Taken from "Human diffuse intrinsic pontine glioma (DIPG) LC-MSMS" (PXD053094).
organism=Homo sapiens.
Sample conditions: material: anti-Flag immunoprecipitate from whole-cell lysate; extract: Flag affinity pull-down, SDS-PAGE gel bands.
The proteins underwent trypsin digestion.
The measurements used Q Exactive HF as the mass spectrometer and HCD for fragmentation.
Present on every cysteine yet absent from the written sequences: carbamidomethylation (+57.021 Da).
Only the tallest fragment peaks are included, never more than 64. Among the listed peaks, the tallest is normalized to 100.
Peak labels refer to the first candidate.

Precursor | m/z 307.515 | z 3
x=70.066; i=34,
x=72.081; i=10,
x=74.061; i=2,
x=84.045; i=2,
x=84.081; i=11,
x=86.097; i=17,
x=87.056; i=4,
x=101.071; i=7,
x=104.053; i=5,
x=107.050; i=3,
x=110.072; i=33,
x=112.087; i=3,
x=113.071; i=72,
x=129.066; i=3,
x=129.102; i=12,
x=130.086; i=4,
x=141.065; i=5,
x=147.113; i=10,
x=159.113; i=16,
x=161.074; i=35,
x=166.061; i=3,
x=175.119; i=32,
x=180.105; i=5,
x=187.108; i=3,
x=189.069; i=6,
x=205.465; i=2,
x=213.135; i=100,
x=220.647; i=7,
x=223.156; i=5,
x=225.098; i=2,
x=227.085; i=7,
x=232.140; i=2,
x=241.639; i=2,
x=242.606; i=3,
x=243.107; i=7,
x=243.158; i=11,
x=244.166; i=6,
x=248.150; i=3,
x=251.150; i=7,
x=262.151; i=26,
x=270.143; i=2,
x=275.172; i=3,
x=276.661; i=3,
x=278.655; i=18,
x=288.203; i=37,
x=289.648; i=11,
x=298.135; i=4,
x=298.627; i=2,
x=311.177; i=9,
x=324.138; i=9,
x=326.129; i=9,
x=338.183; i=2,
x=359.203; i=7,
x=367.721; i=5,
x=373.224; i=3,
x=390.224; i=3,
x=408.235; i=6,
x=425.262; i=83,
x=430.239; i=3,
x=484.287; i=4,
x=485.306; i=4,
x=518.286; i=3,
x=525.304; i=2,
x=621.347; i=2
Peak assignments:
immonium H 110.072
immonium L/I 86.097
a2 159.113
y1-H2O 129.102
immonium K-NH3 84.081
immonium V 72.081
y1 147.113
y5++ 311.177
y6-NH3++ 359.203
y6++ 367.721
y1-NH3 130.086
y4 484.287
b2 187.108
y1++ 74.061
y5 621.347
Leading candidate: SVIHSHIK (fairly high, 95%)
Modifications: none
Elemental formula: C41H69N13O11
Precursor neutral mass: 919.523 Da